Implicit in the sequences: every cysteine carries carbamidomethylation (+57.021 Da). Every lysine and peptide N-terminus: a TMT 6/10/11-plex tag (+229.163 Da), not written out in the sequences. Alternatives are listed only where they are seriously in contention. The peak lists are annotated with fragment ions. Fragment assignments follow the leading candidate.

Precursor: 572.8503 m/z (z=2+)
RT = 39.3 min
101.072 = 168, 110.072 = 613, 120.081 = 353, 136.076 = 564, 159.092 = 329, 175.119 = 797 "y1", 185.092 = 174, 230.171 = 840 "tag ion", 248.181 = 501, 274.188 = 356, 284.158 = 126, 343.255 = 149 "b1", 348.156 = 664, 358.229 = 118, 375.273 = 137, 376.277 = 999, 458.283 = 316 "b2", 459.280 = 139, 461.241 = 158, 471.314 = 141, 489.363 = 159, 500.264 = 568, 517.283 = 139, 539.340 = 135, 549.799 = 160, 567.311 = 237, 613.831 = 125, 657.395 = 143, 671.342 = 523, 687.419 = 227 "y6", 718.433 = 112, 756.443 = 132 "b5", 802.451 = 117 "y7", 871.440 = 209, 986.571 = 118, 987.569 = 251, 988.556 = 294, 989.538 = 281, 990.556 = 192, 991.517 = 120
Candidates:
1. IDIANTLR (90%)
Modified residues: only the fixed ones
Formula: C47[13C]4H90N13[15N]O15
Calculated mass: 1143.6815 Da
Backbone bonds with an ion: 4 of 7
Protein: General transcription factor II-I repeat domain-containing protein 1 (Gtf2ird1, A0A0G2K5X2)
Protein positions: 684-691
Protein's organism: Rattus norvegicus
Neutral mass: 1143.686 Da

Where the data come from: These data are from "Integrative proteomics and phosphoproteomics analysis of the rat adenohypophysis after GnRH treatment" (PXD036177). Sample origin: Rattus norvegicus. Experimental condition: material: adenohypophysis; multiplexed conditions: negative control and GnRH (gonadorelin) treated. Digestion enzyme: trypsin. The fragmentation method was HCD, and the measurements were made on Q Exactive HF.